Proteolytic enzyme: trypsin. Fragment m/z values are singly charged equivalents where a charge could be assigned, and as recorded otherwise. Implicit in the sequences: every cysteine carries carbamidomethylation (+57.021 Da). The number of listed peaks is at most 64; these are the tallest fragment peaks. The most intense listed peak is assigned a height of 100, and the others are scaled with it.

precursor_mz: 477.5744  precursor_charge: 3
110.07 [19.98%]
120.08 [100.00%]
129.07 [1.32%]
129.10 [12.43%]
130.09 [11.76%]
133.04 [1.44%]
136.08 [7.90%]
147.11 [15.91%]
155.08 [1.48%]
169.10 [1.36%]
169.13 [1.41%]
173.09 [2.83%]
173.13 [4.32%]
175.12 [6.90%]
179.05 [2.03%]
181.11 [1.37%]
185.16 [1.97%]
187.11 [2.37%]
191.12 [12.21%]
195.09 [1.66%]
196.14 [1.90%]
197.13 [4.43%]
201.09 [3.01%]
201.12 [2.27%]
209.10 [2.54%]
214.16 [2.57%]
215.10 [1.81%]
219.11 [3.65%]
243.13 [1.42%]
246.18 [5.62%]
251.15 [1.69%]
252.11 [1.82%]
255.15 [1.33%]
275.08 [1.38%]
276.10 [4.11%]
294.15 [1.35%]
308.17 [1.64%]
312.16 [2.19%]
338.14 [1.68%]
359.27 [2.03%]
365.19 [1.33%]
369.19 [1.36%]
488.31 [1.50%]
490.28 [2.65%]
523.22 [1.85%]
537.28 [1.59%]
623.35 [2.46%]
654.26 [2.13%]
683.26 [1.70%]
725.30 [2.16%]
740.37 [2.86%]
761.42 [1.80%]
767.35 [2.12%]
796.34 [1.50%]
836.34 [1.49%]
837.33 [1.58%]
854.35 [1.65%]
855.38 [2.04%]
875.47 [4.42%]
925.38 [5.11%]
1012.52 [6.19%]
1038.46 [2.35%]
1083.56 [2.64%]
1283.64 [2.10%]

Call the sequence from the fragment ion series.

Neutral mass 1429.701 Da (precursor m/z 477.5744, 3+).

The y series is read from the C-terminus and starts from water plus a proton (19.018):
y1 147.11: +128.09 = K
y2 246.18: +99.07 = V
y3 359.27: +113.09 = L/I
y4 488.31: +129.04 = E
y6 761.42: +273.11 = a gap (could be C(+57.02) + L/I, or S + W, in either order)
y7 875.47: +114.05 = N
y8 1012.52: +137.05 = H
y9 1083.56: +71.04 = A
y11 1283.64: +200.08 = a gap (could be A + E, in either order)
From the last y ion to the intact peptide (MH+): 147.07 = F

Result: F(200.08 Da)AHN(273.11 Da)ELVK, incomplete where a mass is shown. Any L could be I.

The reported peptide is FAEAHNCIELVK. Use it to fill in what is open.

- AE: calculated 200.080, observed 200.08
- C[Carbamidomethyl]I: calculated 273.115, observed 273.11
Total: 1429.702 Da calculated, 1429.701 Da from the precursor.

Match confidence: 99%
Labelled peaks: immonium F at 120.08, immonium H at 110.07, y1 at 147.11, y1-H2O at 129.10, a2 at 191.12, y1-NH3 at 130.09, y8 at 1012.52, y2 at 246.18, y7 at 875.47, b2 at 219.11, internal AE at 201.09, internal AE-CO at 173.09, y9 at 1083.56, internal AH at 209.10, y11 at 1283.64, y3 at 359.27, internal HN at 252.11, y6 at 761.42, internal EAH at 338.14, y4 at 488.31, immonium C(cam) at 133.04, internal IE at 243.13, internal NC at 275.08, internal AH-CO at 181.11